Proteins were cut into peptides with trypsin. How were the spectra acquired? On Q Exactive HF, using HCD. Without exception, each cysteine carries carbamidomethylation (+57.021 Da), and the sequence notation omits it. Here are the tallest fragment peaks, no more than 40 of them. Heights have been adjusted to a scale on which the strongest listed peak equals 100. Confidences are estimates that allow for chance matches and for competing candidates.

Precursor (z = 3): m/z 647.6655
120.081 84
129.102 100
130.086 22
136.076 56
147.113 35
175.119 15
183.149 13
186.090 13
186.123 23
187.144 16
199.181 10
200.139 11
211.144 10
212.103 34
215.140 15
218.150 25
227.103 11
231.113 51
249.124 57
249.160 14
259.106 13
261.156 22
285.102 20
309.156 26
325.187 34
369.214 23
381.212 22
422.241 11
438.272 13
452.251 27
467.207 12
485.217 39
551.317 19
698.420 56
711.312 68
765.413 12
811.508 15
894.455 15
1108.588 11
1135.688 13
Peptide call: EFEEGKLTLEDVVAYAK
ID confidence: 99%
Elemental formula: C88H137N19O30; Share of listed intensity explained: 47%; Bonds covered: 8 of 16; Order taken from the database: E1-L7, T8-L9, D11-V12
Ions assigned:
120.081 84 imm F
129.102 100 y1-H2O
130.086 22 y1-NH3
136.076 56 imm Y
147.113 35 y1
175.119 15 ?
183.149 13 ?
186.090 13 ?
186.123 23 ?
187.144 16 ?
199.181 10 ?
200.139 11 y2-H2O
211.144 10 ?
212.103 34 ?
215.140 15 ?
218.150 25 y2
227.103 11 ?
231.113 51 ?
249.124 57 a2
249.160 14 ?
259.106 13 b2-H2O
261.156 22 ?
285.102 20 ?
309.156 26 ?
325.187 34 ?
369.214 23 ?
381.212 22 y3
422.241 11 ?
438.272 13 ?
452.251 27 y4
467.207 12 ?
485.217 39 ?
551.317 19 y5
698.420 56 ?
711.312 68 ?
765.413 12 y7
811.508 15 ?
894.455 15 y8
1108.588 11 y10
1135.688 13 ?